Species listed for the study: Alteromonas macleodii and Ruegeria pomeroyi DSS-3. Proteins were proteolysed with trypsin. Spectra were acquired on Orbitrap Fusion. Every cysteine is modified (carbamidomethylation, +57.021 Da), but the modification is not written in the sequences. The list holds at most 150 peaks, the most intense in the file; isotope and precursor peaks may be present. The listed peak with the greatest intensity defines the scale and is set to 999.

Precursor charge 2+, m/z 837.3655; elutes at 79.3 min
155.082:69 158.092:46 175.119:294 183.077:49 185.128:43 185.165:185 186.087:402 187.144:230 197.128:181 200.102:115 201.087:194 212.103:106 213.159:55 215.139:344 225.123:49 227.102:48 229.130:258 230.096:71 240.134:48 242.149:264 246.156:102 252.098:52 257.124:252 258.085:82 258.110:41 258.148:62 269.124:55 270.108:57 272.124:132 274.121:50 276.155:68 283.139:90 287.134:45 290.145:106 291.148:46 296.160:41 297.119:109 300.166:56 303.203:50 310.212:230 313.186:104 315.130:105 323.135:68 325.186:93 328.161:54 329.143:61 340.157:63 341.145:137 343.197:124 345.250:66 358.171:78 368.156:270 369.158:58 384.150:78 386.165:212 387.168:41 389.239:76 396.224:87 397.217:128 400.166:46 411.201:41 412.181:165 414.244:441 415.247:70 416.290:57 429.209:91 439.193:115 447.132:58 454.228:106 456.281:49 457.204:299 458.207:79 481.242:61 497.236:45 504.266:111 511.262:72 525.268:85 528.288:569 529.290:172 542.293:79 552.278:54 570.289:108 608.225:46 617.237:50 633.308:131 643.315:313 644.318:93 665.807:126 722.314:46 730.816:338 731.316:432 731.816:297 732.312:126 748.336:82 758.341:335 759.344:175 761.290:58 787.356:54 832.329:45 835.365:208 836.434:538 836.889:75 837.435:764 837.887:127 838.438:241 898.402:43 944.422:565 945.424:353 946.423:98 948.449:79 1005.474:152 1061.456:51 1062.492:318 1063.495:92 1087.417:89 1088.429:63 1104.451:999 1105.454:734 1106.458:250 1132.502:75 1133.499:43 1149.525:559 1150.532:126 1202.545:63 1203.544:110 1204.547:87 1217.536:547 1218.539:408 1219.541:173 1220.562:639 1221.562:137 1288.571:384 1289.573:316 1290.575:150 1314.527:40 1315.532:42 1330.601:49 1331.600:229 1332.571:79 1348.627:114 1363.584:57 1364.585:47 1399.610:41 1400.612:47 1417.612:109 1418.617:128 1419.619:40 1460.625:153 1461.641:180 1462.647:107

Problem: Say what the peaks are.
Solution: a3 158.092, y1 175.119, internal AE-H2O 183.077, internal AL 185.128, b3 186.087, internal AE 201.087, internal NP 212.103, y2-NH3 229.130, internal PAA 240.134, y2 246.156, b4 257.124, internal GAE 258.110, internal AEA 272.124, internal LC 274.121, internal NPA 283.139, y3-NH3 300.166, internal GGAE 315.130, internal GAEA 329.143, a5 358.171, b5-H2O 368.156, b5-H2O isotope 369.158, b5 386.165, b5 isotope 387.168, y4-NH3 397.217, y4 414.244, y4 isotope 415.247, a6 429.209, b6-H2O 439.193, b6 457.204, b6 isotope 458.207, y5-NH3 511.262, y5 528.288, y5 isotope 529.290, a7 542.293, b7-H2O 552.278, b7 570.289, y6 643.315, y6 isotope 644.318, y7 758.341, y7 isotope 759.344, y8 944.422, y8 isotope 945.424, y8 2nd isotope 946.423, y9-NH3 1087.417, y9-NH3 isotope 1088.429, y9 1104.451, y9 isotope 1105.454, y9 2nd isotope 1106.458, y10 1217.536, y10 isotope 1218.539, y10 2nd isotope 1219.541, y11 1288.571, y11 isotope 1289.573, y11 2nd isotope 1290.575, y12-H2O 1399.610, y12-H2O isotope 1400.612, y12 1417.612, y12 isotope 1418.617, y12 2nd isotope 1419.619

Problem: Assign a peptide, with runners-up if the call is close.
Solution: AGGAEALCWDDNPAAR - probable

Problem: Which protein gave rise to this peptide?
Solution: UDP-N-acetylmuramoylalanine--D-glutamate ligase (murD, Q5LU71, Ruegeria pomeroyi), residues 30 to 45.